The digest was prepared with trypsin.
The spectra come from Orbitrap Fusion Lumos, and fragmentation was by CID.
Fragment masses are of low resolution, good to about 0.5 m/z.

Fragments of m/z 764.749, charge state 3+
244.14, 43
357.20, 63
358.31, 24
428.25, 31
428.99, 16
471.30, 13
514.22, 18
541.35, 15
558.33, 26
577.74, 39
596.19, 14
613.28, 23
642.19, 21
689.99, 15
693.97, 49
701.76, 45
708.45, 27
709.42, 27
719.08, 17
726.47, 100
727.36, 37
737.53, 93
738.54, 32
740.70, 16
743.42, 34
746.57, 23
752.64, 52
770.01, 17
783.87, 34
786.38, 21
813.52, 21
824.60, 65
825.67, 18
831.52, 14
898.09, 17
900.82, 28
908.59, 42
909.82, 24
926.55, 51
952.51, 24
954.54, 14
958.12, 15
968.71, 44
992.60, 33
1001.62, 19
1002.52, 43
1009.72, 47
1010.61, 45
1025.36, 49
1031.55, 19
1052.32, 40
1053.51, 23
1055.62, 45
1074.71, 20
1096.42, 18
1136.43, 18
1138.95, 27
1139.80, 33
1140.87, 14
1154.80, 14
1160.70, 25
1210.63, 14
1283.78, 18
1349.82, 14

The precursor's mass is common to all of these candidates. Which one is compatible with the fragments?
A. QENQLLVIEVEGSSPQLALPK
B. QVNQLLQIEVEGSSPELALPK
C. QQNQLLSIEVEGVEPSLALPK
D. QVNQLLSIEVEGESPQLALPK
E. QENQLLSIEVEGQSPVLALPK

Option: E; peptide: QENQLLSIEVEGQSPVLALPK.

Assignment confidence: probable, 90%
Fragment matches:
244.14 → y2
357.20 → y3
428.25 → y4
541.35 → y5
737.53 → y7
824.60 → y8
1009.72 → y10
740.70 → y14²⁺
783.87 → y15²⁺
613.28 → b5
726.47 → b6
813.52 → b7
926.55 → b8
1055.62 → b9
1154.80 → b10
577.74 → b10²⁺
1283.78 → b11
968.71 → b18²⁺
1025.36 → b19²⁺
1349.82 → y13-NH3
831.52 → y16-H2O²⁺
708.45 → b6-H2O
709.42 → b6-NH3
727.36 → b6 13C
738.54 → y7 13C
825.67 → y8 13C